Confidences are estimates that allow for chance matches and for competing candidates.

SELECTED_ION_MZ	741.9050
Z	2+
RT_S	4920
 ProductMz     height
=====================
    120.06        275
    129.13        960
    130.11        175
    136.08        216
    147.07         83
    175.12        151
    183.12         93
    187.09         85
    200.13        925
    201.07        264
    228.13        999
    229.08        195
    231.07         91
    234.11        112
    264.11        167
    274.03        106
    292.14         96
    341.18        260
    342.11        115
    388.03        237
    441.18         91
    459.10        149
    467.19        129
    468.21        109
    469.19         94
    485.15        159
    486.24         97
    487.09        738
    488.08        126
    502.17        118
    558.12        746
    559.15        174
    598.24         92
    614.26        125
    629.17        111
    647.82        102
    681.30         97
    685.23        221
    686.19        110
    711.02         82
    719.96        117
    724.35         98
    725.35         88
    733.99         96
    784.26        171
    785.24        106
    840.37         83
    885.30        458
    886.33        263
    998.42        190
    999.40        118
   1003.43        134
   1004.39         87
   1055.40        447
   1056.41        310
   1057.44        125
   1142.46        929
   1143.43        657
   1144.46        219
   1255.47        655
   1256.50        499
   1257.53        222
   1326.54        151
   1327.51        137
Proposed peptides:
- (+57.02)-VALSGLTVAEYFR 80%
Annotation: 120.06 = imm F, 129.13 = a1, 136.08 = imm Y, 175.12 = y1, 200.13 = a2, 228.13 = b2, 341.18 = b3, 467.19 = b5-H2O, 485.15 = y3 or b5, 598.24 = b6, 614.26 = y4, 681.30 = b7-H2O, 685.23 = y5, 686.19 = y5 isotope, 784.26 = y6, 785.24 = y6 isotope, 885.30 = y7, 886.33 = y7 isotope, 998.42 = y8 or b10, 1055.40 = y9, 1056.41 = y9 isotope, 1142.46 = y10, 1143.43 = y10 isotope, 1255.47 = y11, 1256.50 = y11 isotope, 1326.54 = y12, 1327.51 = y12 isotope

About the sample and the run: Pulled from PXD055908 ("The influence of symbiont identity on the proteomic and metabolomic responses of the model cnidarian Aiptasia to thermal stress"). This one is from Exaiptasia diaphana. Experimental condition: material: host tissue fraction (symbionts removed). Digestion enzyme: trypsin. The instrument was Orbitrap Fusion Lumos, and the fragmentation method was HCD. Fragments were measured at unit resolution, so match them within 0.5 m/z.